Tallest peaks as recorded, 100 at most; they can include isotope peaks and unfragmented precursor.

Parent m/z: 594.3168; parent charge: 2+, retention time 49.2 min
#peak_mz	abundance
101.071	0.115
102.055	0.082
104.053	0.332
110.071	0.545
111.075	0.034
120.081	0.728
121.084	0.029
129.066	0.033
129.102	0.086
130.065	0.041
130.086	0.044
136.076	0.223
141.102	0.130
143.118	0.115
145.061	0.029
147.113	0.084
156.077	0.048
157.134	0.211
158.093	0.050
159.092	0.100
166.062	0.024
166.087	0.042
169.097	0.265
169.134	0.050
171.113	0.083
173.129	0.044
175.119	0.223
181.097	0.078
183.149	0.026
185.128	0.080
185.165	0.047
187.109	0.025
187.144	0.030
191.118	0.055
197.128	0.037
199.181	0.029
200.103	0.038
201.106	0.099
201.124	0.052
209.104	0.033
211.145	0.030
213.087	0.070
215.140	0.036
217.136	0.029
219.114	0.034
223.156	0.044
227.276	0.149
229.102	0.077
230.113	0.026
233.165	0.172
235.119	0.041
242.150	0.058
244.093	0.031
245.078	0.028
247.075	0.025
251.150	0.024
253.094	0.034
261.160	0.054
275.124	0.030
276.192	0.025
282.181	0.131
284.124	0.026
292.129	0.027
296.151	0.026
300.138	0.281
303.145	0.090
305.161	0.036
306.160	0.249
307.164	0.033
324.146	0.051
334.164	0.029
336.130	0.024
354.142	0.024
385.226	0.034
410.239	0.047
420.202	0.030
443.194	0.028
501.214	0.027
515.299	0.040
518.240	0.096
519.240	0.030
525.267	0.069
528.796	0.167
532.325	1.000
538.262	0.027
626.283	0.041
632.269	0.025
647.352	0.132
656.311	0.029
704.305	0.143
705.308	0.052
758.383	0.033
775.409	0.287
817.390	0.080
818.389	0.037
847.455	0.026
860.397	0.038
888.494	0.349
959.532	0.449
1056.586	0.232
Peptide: MPALQDPIFR
Confidence: 0.99
Runners-up: none found
Monoisotopic mass: 1186.6169 Da
Intensity explained: 61%
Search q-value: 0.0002
Observed mass: 1186.619 Da
Residues the ladder does not order: P7-F9
Annotated peaks: 175.119 y1; 532.325 y4; 647.352 y5; 775.409 y6; 888.494 y7; 959.532 y8; 1056.586 y9; 528.796 y9++; 229.102 b2; 300.138 b3; 656.311 b6; 158.093 y1-NH3; 305.161 y2-NH3; 515.299 y4-NH3; 758.383 y6-NH3; 201.106 a2; 141.102 PA-CO internal; 157.134 AL-CO internal; 169.097 PA internal; 183.149 PI-CO internal; 185.128 AL internal; 211.145 PI internal; 213.087 DP internal; 233.165 IF-CO internal; 242.150 LQ internal; 244.093 QD internal; 261.160 IF internal; 282.181 PAL internal; 410.239 PALQ internal; 525.267 PALQD internal; 101.071 imm. Q; 104.053 imm. M; 120.081 imm. F; 121.084 imm. F isotope

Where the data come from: Proteolytic enzyme: trypsin. The spectra were recorded with HCD fragmentation.